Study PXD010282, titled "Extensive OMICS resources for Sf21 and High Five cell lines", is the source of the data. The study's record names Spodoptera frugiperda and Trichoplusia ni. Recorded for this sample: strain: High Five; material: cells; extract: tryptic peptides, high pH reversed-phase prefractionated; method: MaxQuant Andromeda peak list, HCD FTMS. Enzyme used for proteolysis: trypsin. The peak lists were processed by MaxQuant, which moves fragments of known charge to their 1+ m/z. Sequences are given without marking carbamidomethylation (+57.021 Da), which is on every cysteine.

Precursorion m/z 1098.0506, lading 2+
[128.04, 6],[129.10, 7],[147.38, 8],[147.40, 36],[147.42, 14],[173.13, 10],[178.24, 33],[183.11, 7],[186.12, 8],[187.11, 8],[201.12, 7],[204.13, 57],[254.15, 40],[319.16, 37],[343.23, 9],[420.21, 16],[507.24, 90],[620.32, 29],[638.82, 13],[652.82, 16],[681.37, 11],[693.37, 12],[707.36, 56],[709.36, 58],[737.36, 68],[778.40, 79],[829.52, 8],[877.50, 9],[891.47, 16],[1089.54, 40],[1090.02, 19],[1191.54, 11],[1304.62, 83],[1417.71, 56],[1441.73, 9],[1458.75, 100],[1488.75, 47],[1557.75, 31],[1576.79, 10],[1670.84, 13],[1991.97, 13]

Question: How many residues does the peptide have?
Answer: Length: 21 residues.

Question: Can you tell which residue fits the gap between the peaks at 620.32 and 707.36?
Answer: The two peaks differ by 87.04; this matches serine (S), residue mass 87.03.

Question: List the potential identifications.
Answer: VTAVDNHPENNLIASISTDGK [0.99]

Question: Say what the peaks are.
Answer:
  1458.75 y14
  507.24 y5
  1304.62 b12
  778.40 y8
  737.36 b7
  709.36 b13^2
  204.13 y2
  1417.71 b13
  707.36 y7
  1488.75 b14
  1089.54 precursor-17^2
  254.15 b3-18
  319.16 y3
  1557.75 b15-18
  620.32 y6
  891.47 y9
  652.82 b12^2
  420.21 y4
  1991.97 b19
  1670.84 b16-18
  1191.54 b11
  173.13 a2
  1441.73 y14-17
  186.12 y2-18
  187.11 y2-17
  183.11 b2-18
  201.12 b2
  129.10 y1-18

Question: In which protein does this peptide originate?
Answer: Angio-associated migratory cell protein (LOC113493329, A0A7E5VFK3, Trichoplusia ni), residues 252 to 272.

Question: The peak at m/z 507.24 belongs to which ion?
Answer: m/z 507.24 corresponds to y5, i.e. the last 5 residues (STDGK), charge 1+.